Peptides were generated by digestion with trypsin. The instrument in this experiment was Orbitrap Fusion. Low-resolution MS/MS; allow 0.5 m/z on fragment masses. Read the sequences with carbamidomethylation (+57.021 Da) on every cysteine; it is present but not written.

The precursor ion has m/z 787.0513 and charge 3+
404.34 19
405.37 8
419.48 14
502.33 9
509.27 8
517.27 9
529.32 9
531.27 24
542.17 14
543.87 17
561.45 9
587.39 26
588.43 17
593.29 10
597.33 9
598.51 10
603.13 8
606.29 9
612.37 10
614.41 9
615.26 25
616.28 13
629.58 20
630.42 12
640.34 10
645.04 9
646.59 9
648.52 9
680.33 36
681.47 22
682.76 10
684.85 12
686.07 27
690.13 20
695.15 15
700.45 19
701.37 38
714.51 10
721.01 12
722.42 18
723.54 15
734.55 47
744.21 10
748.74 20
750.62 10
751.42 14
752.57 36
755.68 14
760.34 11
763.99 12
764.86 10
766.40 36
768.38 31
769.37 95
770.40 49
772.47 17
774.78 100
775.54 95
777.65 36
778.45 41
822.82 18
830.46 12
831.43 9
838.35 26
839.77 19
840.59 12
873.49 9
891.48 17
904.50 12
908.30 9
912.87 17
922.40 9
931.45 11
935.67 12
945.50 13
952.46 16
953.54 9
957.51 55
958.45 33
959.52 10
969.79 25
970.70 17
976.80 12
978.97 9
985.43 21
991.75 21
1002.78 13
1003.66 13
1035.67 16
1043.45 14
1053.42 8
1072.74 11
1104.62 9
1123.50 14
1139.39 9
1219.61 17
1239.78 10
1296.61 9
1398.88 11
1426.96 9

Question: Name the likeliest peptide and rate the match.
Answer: KGETLFVTDLDSTNGTYINDR
Match confidence: 0.99

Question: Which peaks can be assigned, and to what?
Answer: 404.34 is y3 | 517.27 is y4 | 529.32 is b5 | 680.33 is y5 | 684.85 is y12^2 | 752.57 is b14-H2O^2 | 838.35 is y7 | 952.46 is y8 | 953.54 is y8 isotope | 1053.42 is y9 | 1104.62 is b10 | 1219.61 is b11